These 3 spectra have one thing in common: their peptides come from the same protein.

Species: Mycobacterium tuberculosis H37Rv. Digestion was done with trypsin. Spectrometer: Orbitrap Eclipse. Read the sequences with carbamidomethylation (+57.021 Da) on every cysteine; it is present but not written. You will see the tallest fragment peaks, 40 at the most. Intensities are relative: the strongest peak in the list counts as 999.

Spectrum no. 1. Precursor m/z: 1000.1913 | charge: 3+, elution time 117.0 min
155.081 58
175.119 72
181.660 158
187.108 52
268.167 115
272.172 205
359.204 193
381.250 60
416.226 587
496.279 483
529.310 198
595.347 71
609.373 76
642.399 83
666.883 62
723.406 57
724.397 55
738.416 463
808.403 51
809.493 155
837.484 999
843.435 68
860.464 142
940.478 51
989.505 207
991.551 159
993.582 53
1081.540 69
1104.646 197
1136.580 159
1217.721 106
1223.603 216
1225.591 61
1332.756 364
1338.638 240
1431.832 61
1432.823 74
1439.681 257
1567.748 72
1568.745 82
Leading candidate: LREPLEVPGLLDVQTDSFEW(+31.99)LIGSPR (0.90)
Ions assigned: 155.081 PG internal | 175.119 y_1 | 268.167 PGL internal | 272.172 y_2 | 359.204 y_3 | 381.250 PGLL internal | 416.226 y_4 | 496.279 PGLLD internal | 529.310 y_5 | 595.347 PGLLDV internal | 609.373 b_5 | 642.399 y_6 | 666.883 b_12²⁺ | 738.416 b_6 | 809.493 a_7 | 837.484 b_7 | 843.435 y_7-NH3 | 860.464 y_7 | 989.505 y_8 | 991.551 b_9 | 1081.540 y_19²⁺ | 1104.646 b_10 | 1136.580 y_9 | 1217.721 b_11 | 1223.603 y_10 | 1332.756 b_12 | 1338.638 y_11 | 1431.832 b_13 | 1439.681 y_12 | 1567.748 y_13 | 1568.745 y_13 13C

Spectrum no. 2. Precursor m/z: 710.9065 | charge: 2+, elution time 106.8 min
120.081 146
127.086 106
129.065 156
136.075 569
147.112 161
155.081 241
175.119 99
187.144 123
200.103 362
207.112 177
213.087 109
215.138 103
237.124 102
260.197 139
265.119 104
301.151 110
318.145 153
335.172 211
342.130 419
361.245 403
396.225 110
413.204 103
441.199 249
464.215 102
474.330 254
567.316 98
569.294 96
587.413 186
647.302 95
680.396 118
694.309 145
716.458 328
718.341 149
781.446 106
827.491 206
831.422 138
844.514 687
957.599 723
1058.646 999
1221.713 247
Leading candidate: GAAYTLQELLTIK (0.99)
Ions assigned: 129.065 b_2 | 136.075 immonium Y | 147.112 y_1 | 187.144 TL-CO internal | 200.103 b_3 | 215.138 TL internal | 237.124 YT-CO internal | 260.197 y_2 | 265.119 YT internal | 361.245 y_3 | 464.215 b_5 | 474.330 y_4 | 587.413 y_5 | 716.458 y_6 | 827.491 y_7-NH3 | 844.514 y_7 | 957.599 y_8 | 1058.646 y_9 | 1221.713 y_10

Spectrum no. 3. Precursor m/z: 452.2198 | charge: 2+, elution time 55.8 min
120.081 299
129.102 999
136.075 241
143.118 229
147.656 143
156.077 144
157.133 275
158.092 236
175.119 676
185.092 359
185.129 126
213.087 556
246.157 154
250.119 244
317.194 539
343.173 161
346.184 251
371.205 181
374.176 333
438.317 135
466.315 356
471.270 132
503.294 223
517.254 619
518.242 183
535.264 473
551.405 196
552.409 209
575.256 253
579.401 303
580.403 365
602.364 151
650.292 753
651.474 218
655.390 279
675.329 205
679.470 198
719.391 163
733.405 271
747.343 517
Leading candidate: GVPDW(+31.99)AAR (0.90)
Ions assigned: 129.102 a_2 | 158.092 y_1-NH3 | 175.119 y_1 | 246.157 y_2 | 317.194 y_3 | 374.176 y_6²⁺ | 517.254 y_4-H2O | 518.242 y_4-NH3 | 535.264 y_4 | 650.292 y_5 | 747.343 y_6

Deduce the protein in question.
DNA-directed RNA polymerase subunit beta (rpoB, P9WGY9).

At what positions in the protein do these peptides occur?
LREPLEVPGLLDVQTDSFEWLIGSPR (44-69), GVPDWAAR (951-958), GAAYTLQELLTIK (1080-1092).

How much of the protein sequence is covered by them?
The covered part amounts to 47 of 1178 residues (4%).